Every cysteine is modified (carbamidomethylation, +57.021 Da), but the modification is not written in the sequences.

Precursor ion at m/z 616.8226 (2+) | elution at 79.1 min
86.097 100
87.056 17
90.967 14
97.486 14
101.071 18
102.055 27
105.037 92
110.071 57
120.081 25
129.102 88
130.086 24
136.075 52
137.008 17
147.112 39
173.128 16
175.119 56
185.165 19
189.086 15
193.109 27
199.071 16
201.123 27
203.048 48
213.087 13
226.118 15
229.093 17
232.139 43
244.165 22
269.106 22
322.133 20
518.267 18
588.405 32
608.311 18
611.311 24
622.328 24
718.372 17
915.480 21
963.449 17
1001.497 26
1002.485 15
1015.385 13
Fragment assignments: [(175.12, "y1 +R"), (232.14, "y2 +G"), (622.33, "y5 +LYN"), (963.45, "y8 +PEN[+0.9840]"), (611.31, "b5"), (1001.50, "b8 +LYN"), (608.31, "p-NH3++"), (86.10, "L/I immonium"), (87.06, "N immonium"), (102.06, "E immonium"), (136.08, "Y immonium")]
Peptide call: RLPEN[+0.9840]LYNGR
Estimated confidence: 0.45
Other possibilities: RLPENLYN[+0.9840]GR (confidence 0.05)
Too few site-determining ions to place the modification firmly.
Precursor neutral mass: 1231.631 Da

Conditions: Organisms in this study: Macaca mulatta and Rattus norvegicus. Experimental condition: material: dorsolateral prefrontal cortex; time: 15.5 years of age; age group: young; extract: heat-stable fraction, total lysate (unenriched). Digest: trypsin. Data acquired on Q Exactive.